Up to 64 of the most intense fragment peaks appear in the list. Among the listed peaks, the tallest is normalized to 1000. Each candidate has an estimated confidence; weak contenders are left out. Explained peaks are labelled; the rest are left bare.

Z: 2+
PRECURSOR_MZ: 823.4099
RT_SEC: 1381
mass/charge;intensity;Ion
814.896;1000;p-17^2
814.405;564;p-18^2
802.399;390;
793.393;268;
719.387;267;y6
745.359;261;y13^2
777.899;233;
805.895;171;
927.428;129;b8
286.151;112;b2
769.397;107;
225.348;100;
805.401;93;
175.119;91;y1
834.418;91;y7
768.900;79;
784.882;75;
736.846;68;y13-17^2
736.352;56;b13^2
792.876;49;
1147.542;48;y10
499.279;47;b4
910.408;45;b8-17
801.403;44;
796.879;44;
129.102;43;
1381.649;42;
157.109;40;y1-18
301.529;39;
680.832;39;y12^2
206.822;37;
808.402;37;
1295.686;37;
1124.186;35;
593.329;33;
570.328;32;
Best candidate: REGRPSEDAVLTC[Carbamidomethyl]R (prob. 90%)
PTMs: carbamidomethylation on C13 | Molecular formula: C65H112N24O24S | Mass error: +3.1 ppm | Explained intensity: 59% | Cleavages seen: 6 of 13 | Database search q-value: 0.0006 | Order not shown by the fragments: G3-R4, P5-E7, A9-C13

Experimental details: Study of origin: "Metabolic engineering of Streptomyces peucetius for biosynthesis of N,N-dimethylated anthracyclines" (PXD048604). The biological material was derived from Streptomyces peucetius subsp. caesius. The protein sample was treated with trypsin for digestion. The spectra come from Q Exactive HF, and fragmentation was by HCD.